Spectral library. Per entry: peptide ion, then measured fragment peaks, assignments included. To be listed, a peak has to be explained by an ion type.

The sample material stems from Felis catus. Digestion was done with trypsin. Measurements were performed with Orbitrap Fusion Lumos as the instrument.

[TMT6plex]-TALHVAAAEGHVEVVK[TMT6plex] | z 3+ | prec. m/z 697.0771
<peaks>
110.0706=38 "imm(H)"
209.1384=7 "internal-HV-28"
230.1688=49 "tag ion"
237.1337=9 "internal-HV"
326.7012=49 "b4(2+)"
376.2347=17 "b5(2+)"
376.2738=45 "y1"
402.2525=16 "b2"
411.7534=38 "b6(2+)"
447.2718=45 "b7(2+)"
470.2911=9 "y6(2+)"
475.3416=35 "y2"
482.7905=15 "b8(2+)"
515.3363=39 "b3"
547.3102=22 "b9(2+)"
574.4097=28 "y3"
575.8209=33 "b10(2+)"
624.3995=6 "a4"
644.3511=38 "b11(2+)"
652.3939=36 "b4"
685.4405=10 "y4-18"
691.0707=13 "precursor-18(3+)"
693.8845=19 "b12(2+)"
703.4509=100 "y4"
751.4621=24 "b5"
758.4059=24 "b13(2+)"
802.5181=59 "y5"
807.9398=13 "b14(2+)"
822.4968=23 "b6"
857.4681=6 "b15(2+)"
893.5355=15 "b7"
939.5735=6 "y6"
964.5703=15 "b8"
996.5977=17 "y7"
1093.6128=18 "b9"
1125.6377=8 "y8"
1150.6343=30 "b10"
1196.6794=9 "y9"
1338.7532=8 "y11"
</peaks>
Match confidence: 0.99

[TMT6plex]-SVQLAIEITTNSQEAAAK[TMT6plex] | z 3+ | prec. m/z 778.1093
<peaks>
101.0706=4 "imm(Q)"
215.1390=8 "internal-IT"
216.0977=8 "internal-TN"
230.1701=36 "tag ion"
243.1342=9 "internal-IE"
258.1081=4 "internal-QE"
317.2031=7 "b1"
376.2757=62 "y1"
416.2708=8 "b2"
447.3131=49 "y2"
518.3502=51 "y3"
544.3298=26 "b3"
589.3874=54 "y4"
657.4133=43 "b4"
718.4302=30 "y5"
728.4505=100 "b5"
841.5342=47 "b6"
846.4873=10 "y6"
933.5199=17 "y7"
970.5770=85 "b7"
1047.5641=14 "y8"
1083.6597=21 "b8"
1131.5815=5 "y9-17"
1148.6168=11 "y9"
1184.7131=11 "b9"
</peaks>
Match confidence: 0.99

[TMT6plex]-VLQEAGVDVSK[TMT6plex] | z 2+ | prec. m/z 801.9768
<peaks>
230.1697=100 "tag ion"
301.2432=45 "a1"
329.2382=59 "b1"
376.2756=48 "y1"
442.3227=27 "b2"
463.3078=24 "y2"
562.3760=38 "y3"
570.3828=18 "b3"
699.4240=33 "b4"
833.4921=16 "y6"
904.5303=16 "y7"
1041.5741=21 "b8"
1274.7203=15 "y10"
</peaks>
Match confidence: 0.99

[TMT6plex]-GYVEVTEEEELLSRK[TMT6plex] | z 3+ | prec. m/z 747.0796
<peaks>
102.0545=9 "imm(E)"
136.0749=29 "imm(Y)"
230.1692=100 "tag ion"
231.0965=12 "internal-TE"
287.1903=27 "b1"
376.2749=36 "y1"
422.2578=16 "a2"
423.2910=42 "y5(2+)"
450.2525=41 "b2"
487.8118=38 "y6(2+)"
549.3215=26 "b3"
552.3328=34 "y7(2+)"
602.3790=69 "y3-17"
616.8514=15 "y8(2+)"
617.3556=18 "y8(2+) 13C"
678.3631=64 "b4"
715.4608=35 "y4-17"
731.8961=23 "y10(2+)"
732.4013=29 "y10(2+) 13C"
741.0729=17 "precursor-18(3+)"
741.4079=60 "precursor-17(3+)"
777.4308=47 "b5"
781.4327=23 "y11(2+)"
781.9346=30 "y11(2+) 13C"
828.5502=20 "y5-17"
845.9527=23 "y12(2+)"
878.4824=23 "b6"
895.4894=20 "y13(2+)"
895.9914=32 "y13(2+) 13C"
974.6171=10 "y6"
977.0175=21 "y14(2+)"
1007.5204=21 "b7"
1103.6644=10 "y7"
1136.5649=18 "b8"
1394.6422=14 "b10"
1462.7920=24 "y10"
</peaks>
Match confidence: 0.99

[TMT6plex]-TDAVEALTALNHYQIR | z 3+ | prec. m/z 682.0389
<peaks>
102.0548=14 "imm(E)"
110.0711=34 "imm(H)"
136.0755=15 "imm(Y)"
175.1187=22 "y1"
230.1702=50 "tag ion"
358.6956=9 "y5(2+)"
416.2624=9 "y3"
446.2446=17 "b2"
517.2827=39 "b3"
579.3258=31 "y4"
588.3547=10 "a4"
616.3502=58 "b4"
676.3662=18 "precursor-17(3+)"
716.3845=30 "y5"
745.3931=100 "b5"
788.4364=10 "a6"
813.3964=10 "y6-17"
816.4304=95 "b6"
830.4269=41 "y6"
929.5132=24 "b7"
943.5100=40 "y7"
1012.5493=10 "b8-18"
1014.5490=41 "y8"
1030.5630=8 "b8"
1083.5842=10 "b9-18"
1115.5951=48 "y9"
1228.6843=10 "y10"
</peaks>
Match confidence: 0.99

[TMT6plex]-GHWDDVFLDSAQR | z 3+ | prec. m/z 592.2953
<peaks>
110.0708=15 "imm(H)"
120.0803=45 "imm(F)"
159.0912=18 "imm(W)"
175.1183=28 "y1"
230.1695=73 "tag ion"
363.1820=36 "b4(2+)"
396.2540=8 "a2"
420.6947=100 "b5(2+)"
424.2503=23 "b2"
461.2468=22 "y4"
470.2279=19 "b6(2+)"
576.2732=33 "y5"
689.3566=32 "y6"
836.4243=33 "y7"
840.3815=21 "b5"
935.4891=8 "y8"
1050.5183=11 "y9"
1165.5488=10 "y10"
</peaks>
Match confidence: 0.99